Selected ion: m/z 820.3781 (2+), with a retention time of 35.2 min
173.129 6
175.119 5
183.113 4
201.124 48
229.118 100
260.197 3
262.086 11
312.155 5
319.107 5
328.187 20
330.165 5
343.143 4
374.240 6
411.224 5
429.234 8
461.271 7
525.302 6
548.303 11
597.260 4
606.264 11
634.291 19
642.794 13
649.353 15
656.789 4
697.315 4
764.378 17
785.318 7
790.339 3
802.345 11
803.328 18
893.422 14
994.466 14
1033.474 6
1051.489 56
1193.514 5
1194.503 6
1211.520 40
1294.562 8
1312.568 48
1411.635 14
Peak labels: a2 (201.124) | b2 (229.118) | y2 (260.197) | internal TC(cam) (262.086) | internal EVT-H2O (312.155) | internal TC(cam)G (319.107) | b3 (328.187) | internal EVT (330.165) | y3 (374.240) | b4-H2O (411.224) | b4 (429.234) | y4 (461.271) | y5 (548.303) | y11-H2O++ (597.260) | y11++ (606.264) | y6 (649.353) | y12++ (656.789) | y13-H2O++ (697.315) | y7 (764.378) | y8 (893.422) | y9 (994.466) | y10-H2O (1033.474) | y10 (1051.489) | y11-H2O (1193.514) | y11-NH3 (1194.503) | y11 (1211.520) | y12-H2O (1294.562) | y12 (1312.568) | y13 (1411.635)
Best candidate: VEVTC(cam)GTEDTSSNIK
Probability: 99%
Mods: carbamidomethylation on C5
Calculated mass: 1638.7407 Da
Intensity explained: 84%
Backbone bonds with an ion: 12 of 14
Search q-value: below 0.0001
From protein: MRH domain-containing protein (EHI_096320, C4LWE5)
Residues: 108-122
Neutral mass: 1638.742 Da
Residues the ladder does not order: V1-E2, I14-K15

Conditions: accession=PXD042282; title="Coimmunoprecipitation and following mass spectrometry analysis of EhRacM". The analysed material came from Entamoeba histolytica HM-1:IMSS. Recorded for this sample: strain: HM-1:IMSS; material: trophozoites; genotype: HA-EhRacM overexpression; treatment: DSP crosslinking; medium: BIS medium; extract: anti-HA co-immunoprecipitation eluate. Proteolysis was carried out with trypsin. Spectrometer: Orbitrap Fusion Lumos.